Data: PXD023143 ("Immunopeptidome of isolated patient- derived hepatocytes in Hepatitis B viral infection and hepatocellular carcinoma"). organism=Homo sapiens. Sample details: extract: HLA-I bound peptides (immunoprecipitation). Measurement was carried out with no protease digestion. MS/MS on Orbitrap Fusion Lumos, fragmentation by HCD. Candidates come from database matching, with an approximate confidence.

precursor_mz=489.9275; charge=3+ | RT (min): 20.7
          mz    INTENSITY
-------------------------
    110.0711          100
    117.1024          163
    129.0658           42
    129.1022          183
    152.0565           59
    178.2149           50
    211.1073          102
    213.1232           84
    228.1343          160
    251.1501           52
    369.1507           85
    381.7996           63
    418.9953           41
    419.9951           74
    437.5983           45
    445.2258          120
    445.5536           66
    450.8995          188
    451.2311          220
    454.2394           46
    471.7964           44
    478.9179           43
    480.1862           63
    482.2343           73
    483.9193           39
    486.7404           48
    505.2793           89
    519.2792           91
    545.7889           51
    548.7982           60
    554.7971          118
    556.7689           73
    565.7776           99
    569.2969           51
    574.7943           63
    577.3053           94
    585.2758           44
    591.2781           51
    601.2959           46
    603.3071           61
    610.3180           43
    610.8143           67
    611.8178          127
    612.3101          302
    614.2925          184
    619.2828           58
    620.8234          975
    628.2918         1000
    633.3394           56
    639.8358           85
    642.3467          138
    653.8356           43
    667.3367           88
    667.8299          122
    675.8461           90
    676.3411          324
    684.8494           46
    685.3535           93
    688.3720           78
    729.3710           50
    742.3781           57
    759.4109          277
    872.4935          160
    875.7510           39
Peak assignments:
688.37,y(6)
759.41,y(7)
872.49,y(8)
505.28,y(9)^2
548.80,y(10)^2
577.31,y(11)^2
620.82,y(12)^2
684.85,y(13)^2
228.13,b(2)
742.38,y(7)-NH3
611.82,y(12)-H2O^2
612.31,y(12)-NH3^2
675.85,y(13)-H2O^2
676.34,y(13)-NH3^2
211.11,b(2)-NH3
483.92,prec-H2O^3
369.15,SGSH internal
110.07,imm H
Candidate peptides: {"VQSGSHLAAREKAN": "99%"}
Modified residues: none; Precursor mass error: +1.1 ppm; Share of listed intensity explained: 41%; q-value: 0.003; Source protein: Catalase (CAT, P04040)